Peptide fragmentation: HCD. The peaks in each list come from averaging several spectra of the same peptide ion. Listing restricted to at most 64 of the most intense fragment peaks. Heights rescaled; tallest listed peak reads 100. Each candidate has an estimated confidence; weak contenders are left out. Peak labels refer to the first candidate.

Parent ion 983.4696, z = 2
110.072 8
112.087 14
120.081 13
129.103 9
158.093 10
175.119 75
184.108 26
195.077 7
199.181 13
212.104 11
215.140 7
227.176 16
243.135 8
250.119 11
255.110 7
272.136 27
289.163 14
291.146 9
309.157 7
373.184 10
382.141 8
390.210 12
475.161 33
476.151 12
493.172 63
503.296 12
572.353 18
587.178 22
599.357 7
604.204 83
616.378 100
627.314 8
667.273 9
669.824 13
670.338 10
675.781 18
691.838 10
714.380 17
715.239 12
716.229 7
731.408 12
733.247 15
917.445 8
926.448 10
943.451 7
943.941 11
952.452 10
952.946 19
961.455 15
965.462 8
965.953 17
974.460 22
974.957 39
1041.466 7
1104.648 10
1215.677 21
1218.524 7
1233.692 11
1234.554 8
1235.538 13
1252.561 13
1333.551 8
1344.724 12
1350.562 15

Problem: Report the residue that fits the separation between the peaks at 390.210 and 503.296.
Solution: Here the gap is 113.086, a match for leucine or isoleucine (L/I) with its residue mass of 113.084.

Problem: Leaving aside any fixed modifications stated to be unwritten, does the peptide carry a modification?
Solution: Affirmative: a potassium ion in place of a proton on E6.

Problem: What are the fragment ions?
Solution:
* 175.12 = y1 +R
* 289.16 = y2 +N
* 390.21 = y3 +T
* 503.30 = y4 +L
* 616.38 = y5 +L
* 731.41 = y6 +D
* 1104.65 = y9 +FLL
* 1233.69 = y10 +E
* 926.45 = y16^2+
* 212.10 = b2 +NP
* 309.16 = b3 +P
* 1235.54 = b11
* 1350.56 = b12 +D
* 158.09 = y1-NH3
* 272.14 = y2-NH3
* 373.18 = y3-NH3
* 599.36 = y5-NH3
* 714.38 = y6-NH3
* 1215.68 = y10-H2O
* 1344.72 = y11-H2O
* 917.45 = y16-H2O^2+
* 195.08 = b2-NH3
* 291.15 = b3-H2O
* 715.24 = b7-H2O
* 716.23 = b7-NH3
* 1218.52 = b11-NH3
* 1333.55 = b12-NH3
* 184.11 = a2
* 974.46 = precursor-H2O^2+
* 974.96 = precursor-NH3^2+
* 199.18 = LL-CO internal
* 215.14 = LT internal
* 227.18 = LL internal
* 112.09 = Imm-R-NH3
* 120.08 = Imm-F

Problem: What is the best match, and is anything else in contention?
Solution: NPPAGEEEFLLDLLTNR with a potassium ion in place of a proton (+37.956 Da) (unlocalised) 0.99

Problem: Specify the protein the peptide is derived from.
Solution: Aconitate hydratase B (acnB, P36683), residues 36 to 52.

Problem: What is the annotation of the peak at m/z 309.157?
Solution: Identity of m/z 309.157: b3 - the first 3 residues (NPP), charge 1+.